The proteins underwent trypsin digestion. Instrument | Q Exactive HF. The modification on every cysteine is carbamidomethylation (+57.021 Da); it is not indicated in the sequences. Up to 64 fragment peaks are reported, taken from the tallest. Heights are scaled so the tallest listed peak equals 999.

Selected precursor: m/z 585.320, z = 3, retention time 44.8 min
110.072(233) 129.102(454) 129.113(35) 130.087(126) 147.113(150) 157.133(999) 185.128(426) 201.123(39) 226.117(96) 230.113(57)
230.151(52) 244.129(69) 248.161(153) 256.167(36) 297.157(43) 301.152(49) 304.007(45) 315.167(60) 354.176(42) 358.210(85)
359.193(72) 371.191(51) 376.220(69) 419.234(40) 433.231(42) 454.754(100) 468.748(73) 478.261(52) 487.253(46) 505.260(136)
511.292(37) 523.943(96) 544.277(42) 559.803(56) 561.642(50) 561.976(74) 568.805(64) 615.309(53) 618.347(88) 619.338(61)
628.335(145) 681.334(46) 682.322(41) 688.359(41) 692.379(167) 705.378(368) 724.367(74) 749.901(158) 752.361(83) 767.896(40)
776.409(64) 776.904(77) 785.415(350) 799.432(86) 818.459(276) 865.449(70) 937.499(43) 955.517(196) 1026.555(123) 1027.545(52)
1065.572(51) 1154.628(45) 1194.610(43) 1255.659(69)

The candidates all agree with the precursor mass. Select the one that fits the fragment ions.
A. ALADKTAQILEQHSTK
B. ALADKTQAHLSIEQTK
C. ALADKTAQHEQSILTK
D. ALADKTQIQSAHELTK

Pick B, ALADKTQAHLSIEQTK.

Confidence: almost certain, 99%
Fragment annotation:
immonium H: 110.072
y1-H2O: 129.102
y1-NH3: 130.087
y1: 147.113
a2: 157.133
b2: 185.128
int. LS: 201.123
int. TQ: 230.113
y2-H2O: 230.151
y4-H2O(2+): 244.129
y2: 248.161
b3: 256.167
int. TQA: 301.152
int. ADK: 315.167
y3-H2O: 358.210
y3-NH3: 359.193
b4: 371.191
y3: 376.220
b9(2+): 468.748
y8(2+): 478.261
y4-H2O: 487.253
y4: 505.260
y14(3+): 523.943
b11-H2O(2+): 559.803
y15(3+): 561.642
y15(3+) 13C: 561.976
b11(2+): 568.805
y5: 618.347
y11-H2O(2+): 619.338
y11(2+): 628.335
y6-NH3: 688.359
y12(2+): 692.379
y6: 705.378
y13(2+): 749.901
y14-H2O(2+): 776.409
y14-NH3(2+): 776.904
y14(2+): 785.415
b8: 799.432
y7: 818.459
y8-H2O: 937.499
y8: 955.517
y9: 1026.555
y10: 1154.628
y11: 1255.659